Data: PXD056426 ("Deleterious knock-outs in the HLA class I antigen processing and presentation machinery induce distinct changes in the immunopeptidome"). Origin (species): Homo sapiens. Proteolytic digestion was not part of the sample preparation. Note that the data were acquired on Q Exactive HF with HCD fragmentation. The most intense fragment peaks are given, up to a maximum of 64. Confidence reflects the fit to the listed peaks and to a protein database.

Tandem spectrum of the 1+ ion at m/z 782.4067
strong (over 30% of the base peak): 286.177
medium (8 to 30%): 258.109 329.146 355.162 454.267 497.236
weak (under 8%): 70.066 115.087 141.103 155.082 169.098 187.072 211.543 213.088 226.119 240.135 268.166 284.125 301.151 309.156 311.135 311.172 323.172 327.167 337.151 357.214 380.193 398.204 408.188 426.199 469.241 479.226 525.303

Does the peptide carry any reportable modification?
None.

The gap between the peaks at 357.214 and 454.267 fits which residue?
The interval measures 97.053 and matches proline (P), residue mass 97.053.

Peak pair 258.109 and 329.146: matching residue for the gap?
The difference is 71.037, which corresponds to alanine (A), residue mass 71.037.

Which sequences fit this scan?
GEAAPAPGL
Estimated probability: 99%

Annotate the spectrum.
* 286.18 = y3
* 357.21 = y4
* 454.27 = y5
* 525.30 = y6
* 187.07 = b2
* 258.11 = b3
* 329.15 = b4
* 426.20 = b5
* 497.24 = b6
* 268.17 = y3-H2O
* 311.14 = b4-H2O
* 408.19 = b5-H2O
* 479.23 = b6-H2O
* 301.15 = a4
* 398.20 = a5
* 469.24 = a6
* 141.10 = int AP-CO
* 155.08 = int PG
* 169.10 = int AP
* 226.12 = int APG
* 240.14 = int AAP
* 311.17 = int AAPA
* 323.17 = int PAPG
* 70.07 = immonium P